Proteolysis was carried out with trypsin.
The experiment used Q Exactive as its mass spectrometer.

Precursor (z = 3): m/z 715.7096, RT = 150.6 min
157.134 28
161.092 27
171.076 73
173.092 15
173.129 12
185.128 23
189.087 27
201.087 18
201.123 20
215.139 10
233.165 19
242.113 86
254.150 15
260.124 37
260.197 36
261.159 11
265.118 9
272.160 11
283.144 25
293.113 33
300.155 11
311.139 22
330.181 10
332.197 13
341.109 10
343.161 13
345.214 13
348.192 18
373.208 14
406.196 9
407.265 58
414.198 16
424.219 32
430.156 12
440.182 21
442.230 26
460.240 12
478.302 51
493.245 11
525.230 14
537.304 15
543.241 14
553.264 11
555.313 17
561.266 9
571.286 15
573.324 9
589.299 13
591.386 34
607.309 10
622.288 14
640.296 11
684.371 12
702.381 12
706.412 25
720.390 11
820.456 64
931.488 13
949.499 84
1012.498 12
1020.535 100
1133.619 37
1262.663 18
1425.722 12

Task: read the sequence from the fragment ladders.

Neutral precursor mass: 2144.107 Da, from m/z 715.7096 at charge 3+.

y-ion series, C-terminus onward, starting at 19.018 (water plus a proton):
y2 260.197: +241.179 = a gap consistent with K + L/I
y3 407.265: +147.068 = F
y4 478.302: +71.037 = A
y5 591.386: +113.084 = L/I
y6 706.412: +115.026 = D
y7 820.456: +114.044 = N
y8 949.499: +129.043 = E
y9 1020.535: +71.036 = A
y10 1133.619: +113.084 = L/I
y11 1262.663: +129.044 = E
y12 1425.722: +163.059 = Y
Difference between MH+ and the last y ion: 719.39 = a stretch of undetermined residues

From a start of one proton (1.007), the b ions read from the N-terminal end:
b2 189.087: +188.080 = a gap consistent with G + M, or S + T
b3 260.124: +71.037 = A
b4 373.208: +113.084 = L/I
b5 460.240: +87.032 = S
b6 573.324: +113.084 = L/I
b7 720.390: +147.066 = F
b9 1012.498: +292.108 = a gap consistent with E + Y

What the steps support is [188.080 Da]ALSLFYELAENDLAF[241.179 Da]; they leave the rest open. Leu and Ile weigh the same, so both are written L.

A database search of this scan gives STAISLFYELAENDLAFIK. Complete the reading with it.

ST accounts for the 188.080 gap (calc. 188.080).
IK accounts for the 241.179 gap (calc. 241.179).
The peptide's calculated mass is 2144.104 Da.

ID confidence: near certain, 99%
Fragment assignments: 1020.535 = y9; 242.113 = b3-H2O; 949.499 = y8; 171.076 = b2-H2O; 820.456 = y7; 407.265 = y3; 478.302 = y4; 260.124 = b3; 1133.619 = y10; 260.197 = y2; 591.386 = y5; 293.113 = int. YE; 424.219 = int. LFY; 157.134 = int. AI-CO; 189.087 = b2; 161.092 = a2; 442.230 = b5-H2O; 283.144 = int. FY-CO; 706.412 = y6; 185.128 = int. AI; 311.139 = int. FY; 440.182 = int. FYE; 201.123 = int. IS; 233.165 = int. LF-CO; 1262.663 = y11; 348.192 = int. SLF; 201.087 = int. AE; 555.313 = b6-H2O; 414.198 = int. NDLA; 173.092 = int. TA; 254.150 = int. AIS-H2O; 373.208 = b4; 345.214 = a4; 931.488 = y8-H2O; 332.197 = int. LAF; 343.161 = int. NDL; 173.129 = int. IS-CO; 1425.722 = y12; 460.240 = b5; 1012.498 = b9; 430.156 = int. AEND; 702.381 = b7-H2O; 553.264 = int. LFYE; 720.390 = b7; 261.159 = int. LF; 272.160 = int. AIS; 300.155 = int. DLA; 330.181 = int. SLF-H2O; 573.324 = b6; 265.118 = int. YE-CO; 406.196 = int. YEL